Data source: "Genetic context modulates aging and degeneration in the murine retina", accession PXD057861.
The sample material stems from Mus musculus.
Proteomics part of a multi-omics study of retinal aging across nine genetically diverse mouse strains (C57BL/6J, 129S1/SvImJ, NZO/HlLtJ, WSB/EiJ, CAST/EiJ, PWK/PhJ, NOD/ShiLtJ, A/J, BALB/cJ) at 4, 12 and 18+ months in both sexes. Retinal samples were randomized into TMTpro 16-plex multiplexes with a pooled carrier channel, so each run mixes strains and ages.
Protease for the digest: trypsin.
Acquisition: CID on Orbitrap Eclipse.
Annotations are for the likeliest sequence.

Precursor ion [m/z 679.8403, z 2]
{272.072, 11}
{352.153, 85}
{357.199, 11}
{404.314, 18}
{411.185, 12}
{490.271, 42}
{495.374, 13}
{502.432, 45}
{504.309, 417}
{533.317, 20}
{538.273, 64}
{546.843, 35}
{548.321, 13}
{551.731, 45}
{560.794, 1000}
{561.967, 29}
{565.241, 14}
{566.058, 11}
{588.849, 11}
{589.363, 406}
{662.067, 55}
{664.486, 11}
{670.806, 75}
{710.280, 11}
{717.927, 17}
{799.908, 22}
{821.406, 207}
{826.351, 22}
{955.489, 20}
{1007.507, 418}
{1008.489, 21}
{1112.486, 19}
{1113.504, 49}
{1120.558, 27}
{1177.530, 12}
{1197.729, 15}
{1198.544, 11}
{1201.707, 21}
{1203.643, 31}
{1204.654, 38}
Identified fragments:
b6 1007.507
b5 821.406
prec-H2O^2 670.806
y4 538.273
b7 1120.558
y7 826.351
b2 533.317
Possible sequences:
1) (tmtpro)-VEC(cam)GAWIGY, probability 99%
Formula: C56[13C]7H92N12[15N]2O17S | Theoretical neutral mass: 1357.6661 Da | Precursor mass error: -0.0 ppm | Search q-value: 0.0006 | Protein: Beta-crystallin A1 (Cryba1, P02525) | Position in protein: 51-59 | Organism: Mus musculus | Observed mass: 1357.666 Da | Cleavage: one end was not made by the enzyme | Order taken from the database: V1-E2, C3-A5, G8-Y9